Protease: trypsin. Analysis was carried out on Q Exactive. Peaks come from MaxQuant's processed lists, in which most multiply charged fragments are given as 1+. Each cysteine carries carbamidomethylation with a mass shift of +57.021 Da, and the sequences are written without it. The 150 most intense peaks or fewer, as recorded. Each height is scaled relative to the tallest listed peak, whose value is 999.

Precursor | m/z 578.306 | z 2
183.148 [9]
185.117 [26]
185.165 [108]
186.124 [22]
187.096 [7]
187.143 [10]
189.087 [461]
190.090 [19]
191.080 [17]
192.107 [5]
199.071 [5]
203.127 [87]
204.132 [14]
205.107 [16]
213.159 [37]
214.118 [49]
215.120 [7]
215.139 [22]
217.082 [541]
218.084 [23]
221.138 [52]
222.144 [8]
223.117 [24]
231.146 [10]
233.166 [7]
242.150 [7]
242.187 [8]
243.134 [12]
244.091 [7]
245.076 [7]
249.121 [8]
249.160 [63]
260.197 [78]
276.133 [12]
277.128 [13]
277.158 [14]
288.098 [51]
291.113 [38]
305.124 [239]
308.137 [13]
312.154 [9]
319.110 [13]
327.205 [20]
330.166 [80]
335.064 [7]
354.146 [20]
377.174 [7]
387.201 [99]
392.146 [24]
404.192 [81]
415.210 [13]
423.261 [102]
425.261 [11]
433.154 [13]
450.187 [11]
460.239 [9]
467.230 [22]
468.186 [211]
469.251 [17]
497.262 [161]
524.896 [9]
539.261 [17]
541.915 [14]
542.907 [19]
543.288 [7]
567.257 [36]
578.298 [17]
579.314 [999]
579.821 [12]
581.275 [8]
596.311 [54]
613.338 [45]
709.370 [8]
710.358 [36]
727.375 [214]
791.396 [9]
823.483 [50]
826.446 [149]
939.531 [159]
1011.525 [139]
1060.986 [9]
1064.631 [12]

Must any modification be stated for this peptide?
Yep: oxidation to kynurenine on W6.

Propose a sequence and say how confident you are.
SELVNW[Trp->Kynurenin]YLK
Est. probability: 90%

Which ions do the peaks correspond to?
internal LV-CO at 185.165; internal VN-CO at 186.124; a2 at 189.087; a2 M+1 at 190.090; b2-H2O at 199.071; internal LV at 213.159; internal VN at 214.118; internal VN M+1 at 215.120; internal EL-CO at 215.139; b2 at 217.082; b2 M+1 at 218.084; y2-H2O at 242.187; internal EL at 243.134; y2 at 260.197; internal NW[Trp->Kynurenin]-CO at 277.128; internal NW[Trp->Kynurenin] at 305.124; b3-H2O at 312.154; internal LVN at 327.205; b3 at 330.166; internal W[Trp->Kynurenin]Y at 354.146; internal VNW[Trp->Kynurenin] at 404.192; y3 at 423.261; internal W[Trp->Kynurenin]YL at 467.230; internal NW[Trp->Kynurenin]Y at 468.186; internal VNW[Trp->Kynurenin]Y at 567.257; internal NW[Trp->Kynurenin]YL at 581.275; y4-NH3 at 596.311; y4 at 613.338; y5-NH3 at 710.358; y5 at 727.375; y6 at 826.446; y7 at 939.531

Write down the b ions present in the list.
b2 and b3.